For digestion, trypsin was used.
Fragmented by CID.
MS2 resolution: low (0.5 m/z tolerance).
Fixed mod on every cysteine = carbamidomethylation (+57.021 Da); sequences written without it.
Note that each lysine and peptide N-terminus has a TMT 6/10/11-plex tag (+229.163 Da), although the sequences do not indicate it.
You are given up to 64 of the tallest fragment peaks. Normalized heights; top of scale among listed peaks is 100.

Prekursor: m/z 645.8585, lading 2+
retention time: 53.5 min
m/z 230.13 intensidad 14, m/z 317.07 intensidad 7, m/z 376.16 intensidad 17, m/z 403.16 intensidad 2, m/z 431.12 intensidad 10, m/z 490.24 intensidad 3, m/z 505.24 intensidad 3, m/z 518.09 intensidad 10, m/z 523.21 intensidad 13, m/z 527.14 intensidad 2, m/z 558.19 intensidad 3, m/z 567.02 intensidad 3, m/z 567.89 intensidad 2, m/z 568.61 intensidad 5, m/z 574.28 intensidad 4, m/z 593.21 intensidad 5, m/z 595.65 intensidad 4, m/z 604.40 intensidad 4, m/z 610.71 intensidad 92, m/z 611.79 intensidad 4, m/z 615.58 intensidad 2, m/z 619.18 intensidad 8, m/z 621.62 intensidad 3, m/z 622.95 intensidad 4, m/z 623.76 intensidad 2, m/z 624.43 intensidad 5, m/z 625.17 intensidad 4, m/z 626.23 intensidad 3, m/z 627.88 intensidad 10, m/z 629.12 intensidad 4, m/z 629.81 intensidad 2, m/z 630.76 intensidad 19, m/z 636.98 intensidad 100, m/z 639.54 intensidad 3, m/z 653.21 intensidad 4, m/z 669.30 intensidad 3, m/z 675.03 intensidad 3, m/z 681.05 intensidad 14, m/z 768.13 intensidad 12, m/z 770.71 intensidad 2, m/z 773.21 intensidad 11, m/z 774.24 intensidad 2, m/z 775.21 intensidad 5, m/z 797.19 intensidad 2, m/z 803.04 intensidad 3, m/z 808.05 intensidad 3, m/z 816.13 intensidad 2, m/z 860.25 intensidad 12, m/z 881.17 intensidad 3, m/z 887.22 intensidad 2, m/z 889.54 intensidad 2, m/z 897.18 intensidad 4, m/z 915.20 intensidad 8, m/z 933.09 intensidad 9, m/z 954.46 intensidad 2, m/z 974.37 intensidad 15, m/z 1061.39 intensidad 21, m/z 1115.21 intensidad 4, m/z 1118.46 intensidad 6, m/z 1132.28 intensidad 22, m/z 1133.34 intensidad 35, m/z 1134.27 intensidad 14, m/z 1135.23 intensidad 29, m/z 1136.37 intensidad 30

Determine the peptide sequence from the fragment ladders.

In neutral form, the 2+ precursor at m/z 645.8585 has a mass of 1289.702 Da.

From a start of water plus a proton (19.018), the y ions read from the C-terminal end:
y1 376.16: +357.14 = K(+229.16)
y2 523.21: +147.05 = F
y4 773.21: +250.00 = a gap that may be H + L/I, or S + Y (this step gives no order)
y5 860.25: +87.04 = S
y6 974.37: +114.12 = N
From the last y ion up to MH+: 316.34 = S with the terminal +229.16

b ladder (N-terminus first), start = proton (1.007):
b1 317.07: +316.06 = S with the terminal +229.16
b2 431.12: +114.05 = N
b3 518.09: +86.97 = S
b4 681.05: +162.96 = Y
b5 768.13: +87.08 = S
b6 915.20: +147.07 = F
Last b ion to MH+ minus water: 357.50 = K(+229.16)

The peptide assignment is SNSYSFK, for which the calculated mass is 1289.702 Da.

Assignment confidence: almost certain, 99%
Peak labels: 636.98 parent-H2O++, 376.16 y1, 974.37 y6, 681.05 b4, 523.21 y2, 860.25 y5, 768.13 b5, 773.21 y4, 518.09 b3, 431.12 b2, 915.20 b6, 317.07 b1, 593.21 y3-NH3, 653.21 a4, 897.18 b6-H2O, 490.24 a3, 505.24 y2-H2O, 774.24 y4 M+1, 403.16 a2